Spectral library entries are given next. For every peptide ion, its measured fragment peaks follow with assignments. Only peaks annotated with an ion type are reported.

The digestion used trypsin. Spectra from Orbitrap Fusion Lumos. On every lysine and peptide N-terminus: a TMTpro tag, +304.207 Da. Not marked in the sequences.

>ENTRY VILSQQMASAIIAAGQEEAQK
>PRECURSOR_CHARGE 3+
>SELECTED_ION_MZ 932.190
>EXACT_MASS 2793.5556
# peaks
- 305.214 <4579> tag ion
- 404.283 <3713> b1
- 451.318 <10000> y1
- 517.365 <5095> b2
- 579.376 <4575> y2
- 630.450 <9287> b3
- 650.413 <5353> y3
- 717.482 <5367> b4
- 779.457 <5455> y4
- 845.539 <2461> b5
- 908.504 <2230> y5
- 973.603 <3879> b6
- 1093.574 <5856> y7
- 1164.621 <3094> y8
- 1175.681 <2604> b8
- 1333.738 <2286> b10
- 1334.750 <2434> b10 M+1
$$$$
Estimated probability: 99%

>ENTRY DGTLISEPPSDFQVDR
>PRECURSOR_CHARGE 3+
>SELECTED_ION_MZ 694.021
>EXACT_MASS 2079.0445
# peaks
- 120.080 <6353> imm F
- 217.081 <623> int. SE
- 263.101 <565> int. DF
- 296.123 <1012> int. SEP-18
- 305.214 <1776> tag ion
- 314.135 <643> int. SEP
- 389.214 <552> y3
- 482.229 <2863> y8(2+)
- 530.755 <7496> y9(2+)
- 560.298 <1805> b3-18
- 578.309 <6426> b3
- 664.340 <4386> y5
- 691.393 <10000> b4
- 776.480 <588> a5
- 779.364 <1143> y6
- 804.479 <2142> b5
- 866.394 <2212> y7
- 873.497 <2221> b6-18
- 891.503 <1291> b6
- 963.447 <5936> y8
- 1002.543 <591> b7-18
- 1020.551 <1225> b7
- 1042.483 <575> y9-18
- 1043.478 <782> y9-17
- 1060.501 <9794> y9
- 1276.582 <1571> y11
$$$$
Estimated probability: 99%

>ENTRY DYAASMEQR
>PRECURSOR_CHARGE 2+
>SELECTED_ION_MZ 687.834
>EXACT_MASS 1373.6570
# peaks
- 158.092 <579> y1-17
- 175.119 <2104> y1
- 258.108 <420> int. EQ
- 286.150 <1170> y2-17
- 303.177 <6087> y2
- 305.214 <458> tag ion
- 420.240 <2692> b1
- 432.219 <429> y3
- 555.310 <370> a2
- 563.260 <423> y4
- 583.302 <1024> b2
- 626.346 <473> a3
- 633.265 <379> y5-17
- 650.291 <667> y5
- 654.341 <2240> b3
- 678.828 <834> parent-18(2+)
- 721.327 <1022> y6
- 725.378 <2097> b4
- 784.416 <429> a5
- 792.365 <906> y7
- 794.399 <1071> b5-18
- 812.409 <2441> b5
- 925.437 <603> b6-18
- 937.419 <388> y8-18
- 938.403 <374> y8-17
- 943.445 <904> b6
- 955.428 <10000> y8
- 1072.493 <1636> b7
$$$$
Estimated probability: 99%